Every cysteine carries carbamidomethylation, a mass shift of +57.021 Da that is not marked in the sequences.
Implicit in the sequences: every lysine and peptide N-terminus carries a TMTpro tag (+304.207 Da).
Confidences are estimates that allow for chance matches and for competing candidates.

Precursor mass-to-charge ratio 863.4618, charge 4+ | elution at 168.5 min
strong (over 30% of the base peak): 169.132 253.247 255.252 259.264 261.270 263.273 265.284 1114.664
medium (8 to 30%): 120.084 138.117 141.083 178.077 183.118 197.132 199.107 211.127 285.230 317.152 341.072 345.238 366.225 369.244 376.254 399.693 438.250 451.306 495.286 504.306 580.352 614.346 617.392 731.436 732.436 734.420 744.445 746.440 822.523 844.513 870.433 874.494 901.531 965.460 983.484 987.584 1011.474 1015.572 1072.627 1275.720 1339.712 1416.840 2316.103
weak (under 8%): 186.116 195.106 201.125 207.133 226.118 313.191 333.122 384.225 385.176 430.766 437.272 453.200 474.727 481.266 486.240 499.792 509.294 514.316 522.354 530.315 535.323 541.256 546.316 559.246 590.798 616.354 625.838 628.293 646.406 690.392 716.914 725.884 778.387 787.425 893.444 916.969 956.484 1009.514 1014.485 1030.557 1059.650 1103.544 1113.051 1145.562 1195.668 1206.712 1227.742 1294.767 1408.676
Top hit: ARGLGRSGESTGDMPPTTRPLEQTEAK
Confidence: 60%
Fragment matches: [(376.254, "b1"), (1275.720, "b10"), (530.315, "b8^2"), (522.354, "y2"), (1009.514, "y15^2"), (1059.650, "b8")]

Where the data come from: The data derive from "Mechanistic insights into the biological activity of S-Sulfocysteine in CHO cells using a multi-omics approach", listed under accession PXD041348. Sample from Cricetulus griseus. Experimental condition: run type: fraction series; strain: CHO-K1 GS; material: cells; extract: tryptic peptides, high pH reversed-phase fraction; fraction: fraction 3. Protease: trypsin. Which instrument? timsTOF Pro.